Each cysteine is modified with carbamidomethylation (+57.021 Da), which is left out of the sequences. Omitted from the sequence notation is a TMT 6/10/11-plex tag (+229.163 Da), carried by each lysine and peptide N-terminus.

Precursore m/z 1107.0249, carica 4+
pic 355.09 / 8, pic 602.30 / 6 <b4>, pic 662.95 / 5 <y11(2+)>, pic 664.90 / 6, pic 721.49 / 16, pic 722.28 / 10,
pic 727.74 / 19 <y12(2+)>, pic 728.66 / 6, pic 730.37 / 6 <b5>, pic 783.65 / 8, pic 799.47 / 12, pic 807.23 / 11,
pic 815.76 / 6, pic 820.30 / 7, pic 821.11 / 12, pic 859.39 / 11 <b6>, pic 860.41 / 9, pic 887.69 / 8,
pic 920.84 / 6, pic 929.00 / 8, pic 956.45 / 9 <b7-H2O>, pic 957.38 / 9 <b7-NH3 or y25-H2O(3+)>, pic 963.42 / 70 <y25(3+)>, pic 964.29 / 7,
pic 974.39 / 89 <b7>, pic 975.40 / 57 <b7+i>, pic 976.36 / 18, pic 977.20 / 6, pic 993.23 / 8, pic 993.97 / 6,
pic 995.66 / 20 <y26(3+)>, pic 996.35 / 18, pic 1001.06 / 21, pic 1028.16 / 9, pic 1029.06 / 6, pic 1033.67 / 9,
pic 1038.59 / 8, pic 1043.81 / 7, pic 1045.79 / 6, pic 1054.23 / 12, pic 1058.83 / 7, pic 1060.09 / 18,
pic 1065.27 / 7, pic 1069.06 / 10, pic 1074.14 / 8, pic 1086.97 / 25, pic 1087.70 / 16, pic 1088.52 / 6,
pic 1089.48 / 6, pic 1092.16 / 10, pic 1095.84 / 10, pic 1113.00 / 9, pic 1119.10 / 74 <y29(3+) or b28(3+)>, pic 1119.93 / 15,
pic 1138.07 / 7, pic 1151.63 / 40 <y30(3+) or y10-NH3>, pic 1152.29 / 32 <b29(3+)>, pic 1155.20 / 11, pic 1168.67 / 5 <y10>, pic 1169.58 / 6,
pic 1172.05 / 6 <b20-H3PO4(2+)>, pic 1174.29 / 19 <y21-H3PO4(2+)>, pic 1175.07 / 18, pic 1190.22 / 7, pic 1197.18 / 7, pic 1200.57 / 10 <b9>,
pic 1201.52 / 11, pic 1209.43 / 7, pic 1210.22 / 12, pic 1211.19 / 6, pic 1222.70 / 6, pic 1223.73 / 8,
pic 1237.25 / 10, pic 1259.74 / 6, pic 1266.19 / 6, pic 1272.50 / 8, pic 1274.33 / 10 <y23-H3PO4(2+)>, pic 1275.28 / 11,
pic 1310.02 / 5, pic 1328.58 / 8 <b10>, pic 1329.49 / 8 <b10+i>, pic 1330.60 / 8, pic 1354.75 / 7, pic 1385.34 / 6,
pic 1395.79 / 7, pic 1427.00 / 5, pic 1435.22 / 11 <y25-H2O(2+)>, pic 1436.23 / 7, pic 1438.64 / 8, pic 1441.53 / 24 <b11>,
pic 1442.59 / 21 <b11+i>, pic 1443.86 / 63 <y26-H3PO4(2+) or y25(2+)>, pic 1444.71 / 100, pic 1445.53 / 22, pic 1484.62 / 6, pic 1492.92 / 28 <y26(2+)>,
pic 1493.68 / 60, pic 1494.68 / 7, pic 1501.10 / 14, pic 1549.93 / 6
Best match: EAATQEDPEQLPELEAHGVS[+79.9663]ESEGEERPVAEEEILLR (likely, 75%) or EAATQEDPEQLPELEAHGVSES[+79.9663]EGEERPVAEEEILLR (long shot, 20%)
The fragments leave the site open.
Protein match: U3 small nucleolar RNA-associated protein 14 homolog A (UTP14A, Q9BVJ6)
Organism: Homo sapiens

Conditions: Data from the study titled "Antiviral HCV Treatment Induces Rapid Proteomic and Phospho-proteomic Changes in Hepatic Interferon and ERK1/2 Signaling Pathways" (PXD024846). This sample is of Homo sapiens origin. Sample details: material: liver biopsy; clinical group: chronic hepatitis C virus infection; treatment: before and after direct-acting antiviral therapy mixed in TMT plex. Spectrometer: Orbitrap Fusion. MS2 resolution: low (0.5 m/z tolerance).